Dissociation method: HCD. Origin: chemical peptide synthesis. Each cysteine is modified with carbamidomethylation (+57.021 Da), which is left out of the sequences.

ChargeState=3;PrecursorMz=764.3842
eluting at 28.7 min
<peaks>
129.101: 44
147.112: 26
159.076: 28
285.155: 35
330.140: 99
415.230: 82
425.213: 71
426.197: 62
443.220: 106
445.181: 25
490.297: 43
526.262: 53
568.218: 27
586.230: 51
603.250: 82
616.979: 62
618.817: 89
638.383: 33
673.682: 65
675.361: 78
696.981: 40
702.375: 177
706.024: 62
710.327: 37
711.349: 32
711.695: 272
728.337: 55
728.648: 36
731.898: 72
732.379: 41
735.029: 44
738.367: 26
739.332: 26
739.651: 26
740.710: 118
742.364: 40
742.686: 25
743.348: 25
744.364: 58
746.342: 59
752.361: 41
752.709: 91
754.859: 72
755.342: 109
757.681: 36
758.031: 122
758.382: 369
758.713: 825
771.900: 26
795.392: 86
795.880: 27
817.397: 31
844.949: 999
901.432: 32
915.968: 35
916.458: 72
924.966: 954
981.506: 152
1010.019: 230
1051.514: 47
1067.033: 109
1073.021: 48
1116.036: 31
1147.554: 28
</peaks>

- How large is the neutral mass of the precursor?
  (m/z − 1.00728) × 3 = 2290.131 Da.

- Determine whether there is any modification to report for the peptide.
  None.

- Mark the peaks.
  844.949 -> y15(2+), 924.966 -> y16(2+), 758.713 -> precursor-17(3+), 758.382 -> precursor-18(3+), 711.695 -> y19(3+), 1010.019 -> y18(2+), 702.375 -> y6, 981.506 -> y17(2+), 740.710 -> y20(3+), 1067.033 -> y19(2+), 443.220 -> b5, 330.140 -> b4, 618.817 -> y11(2+), 795.392 -> b15(2+), 415.230 -> a5, 603.250 -> b6, 675.361 -> y12(2+), 731.898 -> y13(2+), 916.458 -> y16-17(2+), 425.213 -> b5-18, 673.682 -> y18(3+), 426.197 -> b5-17, 526.262 -> y9(2+), 586.230 -> b6-17, 1073.021 -> b20(2+), 1051.514 -> y9, 129.101 -> y1-18, 490.297 -> y4, 285.155 -> internal-NGL, 915.968 -> y16-18(2+), 638.383 -> internal-PEILGK, 901.432 -> b17(2+), 817.397 -> y7, 159.076 -> b2, 147.112 -> y1

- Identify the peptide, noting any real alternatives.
  ASNGLCPEILGKPHDPDSQKK
Confidence in the match: 0.99
Next best: none found